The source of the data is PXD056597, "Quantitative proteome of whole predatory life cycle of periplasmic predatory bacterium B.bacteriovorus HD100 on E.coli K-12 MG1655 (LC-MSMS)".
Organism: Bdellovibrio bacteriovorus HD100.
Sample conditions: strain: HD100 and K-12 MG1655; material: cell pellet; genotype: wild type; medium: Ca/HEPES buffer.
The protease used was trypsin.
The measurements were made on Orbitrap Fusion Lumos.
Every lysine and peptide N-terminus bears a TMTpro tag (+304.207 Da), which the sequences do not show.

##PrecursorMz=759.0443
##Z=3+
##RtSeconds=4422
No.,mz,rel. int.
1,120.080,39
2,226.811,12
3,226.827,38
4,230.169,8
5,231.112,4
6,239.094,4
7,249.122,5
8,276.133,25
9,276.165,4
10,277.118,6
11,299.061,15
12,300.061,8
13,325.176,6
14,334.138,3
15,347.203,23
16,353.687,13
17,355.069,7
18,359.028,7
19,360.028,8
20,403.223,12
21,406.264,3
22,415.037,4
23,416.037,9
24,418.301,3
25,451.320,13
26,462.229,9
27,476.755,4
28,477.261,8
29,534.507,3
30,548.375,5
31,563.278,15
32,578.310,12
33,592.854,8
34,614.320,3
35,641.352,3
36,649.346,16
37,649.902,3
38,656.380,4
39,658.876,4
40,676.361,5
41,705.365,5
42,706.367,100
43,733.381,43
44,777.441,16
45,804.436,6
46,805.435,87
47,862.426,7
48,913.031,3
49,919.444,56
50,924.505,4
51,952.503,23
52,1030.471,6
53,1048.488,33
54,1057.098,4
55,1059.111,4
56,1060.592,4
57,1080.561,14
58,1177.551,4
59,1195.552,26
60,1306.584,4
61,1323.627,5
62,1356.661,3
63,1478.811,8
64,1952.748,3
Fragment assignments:
m/z 276.17: y2
m/z 347.20: y3
m/z 462.23: y4
m/z 563.28: y5
m/z 676.36: y6
m/z 733.38: y7
m/z 862.43: y8
m/z 919.44: y9
m/z 1048.49: y10
m/z 1195.55: y11
m/z 477.26: b2
m/z 578.31: b3
m/z 649.35: b4
m/z 706.37: b5
m/z 805.44: b6
m/z 952.50: b7
m/z 1080.56: b8
m/z 1356.66: b10
m/z 1030.47: y10-H2O
m/z 1177.55: y11-H2O
m/z 1306.58: y12-NH3
m/z 777.44: a6
m/z 924.51: a7
m/z 249.12: internal FE-CO
m/z 276.13: internal FQ
m/z 277.12: internal FE
m/z 334.14: internal FEG
m/z 120.08: immonium F
Ranked matches: {"GDTAGVFQFEGEGITDATR": 0.99}
Precursor mass error: +1.0 ppm
Bonds covered: 16 of 18
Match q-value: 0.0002
Organism: Bdellovibrio bacteriovorus
Stretches of unproven order: G1-D2, T18-R19